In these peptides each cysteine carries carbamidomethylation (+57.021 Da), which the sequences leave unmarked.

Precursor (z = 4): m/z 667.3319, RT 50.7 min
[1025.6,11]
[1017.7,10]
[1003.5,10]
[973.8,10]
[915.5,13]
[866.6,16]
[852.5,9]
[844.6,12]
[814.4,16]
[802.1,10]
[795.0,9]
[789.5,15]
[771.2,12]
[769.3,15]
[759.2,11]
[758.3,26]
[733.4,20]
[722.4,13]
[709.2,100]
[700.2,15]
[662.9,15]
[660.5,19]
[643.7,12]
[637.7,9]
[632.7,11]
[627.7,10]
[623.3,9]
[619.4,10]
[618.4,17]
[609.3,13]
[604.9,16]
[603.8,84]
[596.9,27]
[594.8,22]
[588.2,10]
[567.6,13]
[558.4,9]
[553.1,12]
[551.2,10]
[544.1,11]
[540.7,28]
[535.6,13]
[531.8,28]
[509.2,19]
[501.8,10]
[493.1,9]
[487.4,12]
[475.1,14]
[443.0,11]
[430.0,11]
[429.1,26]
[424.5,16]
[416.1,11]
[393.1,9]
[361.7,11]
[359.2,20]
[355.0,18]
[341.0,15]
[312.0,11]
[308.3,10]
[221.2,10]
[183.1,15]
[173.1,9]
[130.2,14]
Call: HEGGELVSGITAVPLPGHTPGHCGMR [good, 90%]
Elemental formula: C113H180N36O35S2
Monoisotopic mass: 2665.2853 Da
Precursor mass error: +4.9 ppm
Cleavages seen: 8 of 25
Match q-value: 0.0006
Precursor neutral mass: 2665.298 Da
Fragment matches: y11++ = 603.8; y5+ = 660.5; y13++ = 709.2; b7+ = 722.4; y7+ = 814.4; y16++ = 844.6; b9+ = 866.6; y8+ = 915.5

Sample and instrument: Species: Methylorubrum extorquens PA1. The sample: strain: PA1; material: bacterial cells. Peptides were produced with trypsin as the protease. Precursors were fragmented using HCD; instrument: Orbitrap Fusion. The fragment scans are low resolution (about ±0.5 m/z).